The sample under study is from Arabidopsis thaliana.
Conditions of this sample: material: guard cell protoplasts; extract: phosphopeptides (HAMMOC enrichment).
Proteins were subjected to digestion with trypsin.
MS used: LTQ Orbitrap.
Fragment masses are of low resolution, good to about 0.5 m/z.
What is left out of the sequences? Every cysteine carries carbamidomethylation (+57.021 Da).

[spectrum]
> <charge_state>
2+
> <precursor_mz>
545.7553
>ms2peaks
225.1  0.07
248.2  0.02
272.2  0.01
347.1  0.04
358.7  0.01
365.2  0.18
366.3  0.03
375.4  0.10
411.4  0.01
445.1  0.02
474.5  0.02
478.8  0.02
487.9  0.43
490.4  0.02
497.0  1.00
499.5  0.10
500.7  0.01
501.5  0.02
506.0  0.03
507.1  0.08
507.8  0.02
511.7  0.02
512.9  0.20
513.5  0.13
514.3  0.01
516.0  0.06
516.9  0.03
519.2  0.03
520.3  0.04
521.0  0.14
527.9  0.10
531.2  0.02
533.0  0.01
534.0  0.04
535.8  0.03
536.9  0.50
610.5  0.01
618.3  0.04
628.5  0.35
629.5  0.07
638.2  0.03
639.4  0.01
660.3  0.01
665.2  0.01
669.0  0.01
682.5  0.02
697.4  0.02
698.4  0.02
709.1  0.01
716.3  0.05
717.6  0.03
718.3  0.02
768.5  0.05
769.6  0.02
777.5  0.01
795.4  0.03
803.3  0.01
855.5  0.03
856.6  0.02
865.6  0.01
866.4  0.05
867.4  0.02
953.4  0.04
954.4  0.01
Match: HSAS[Phospho]PGVSIR
P(correct): 0.99
Elemental formula: C42H72N15O17P | Mass error: -0.7 ppm | Explained intensity: 62% | Observed mass: 1089.496 Da | Order not fixed by the main ion series: P5-V7, S8-R10
Peaks accounted for:
375.4: y(3)
628.5: y(6)
795.4: y(7)
866.4: y(8)
953.4: y(9)
225.1: b(2)
716.3: b(7)
513.5: y(5)-H2O
697.4: y(7)-H3PO4
768.5: y(8)-H3PO4
855.5: y(9)-H3PO4
365.2: b(4)-H3PO4
445.1: b(4)-H2O
519.2: b(6)-H3PO4
618.3: b(7)-H3PO4
698.4: b(7)-H2O
497.0: parent-H3PO4++
536.9: parent-H2O++
366.3: b(4)-H3PO4 iso1
629.5: y(6) iso1
769.6: y(8)-H3PO4 iso1
856.6: y(9)-H3PO4 iso1
867.4: y(8) iso1
954.4: y(9) iso1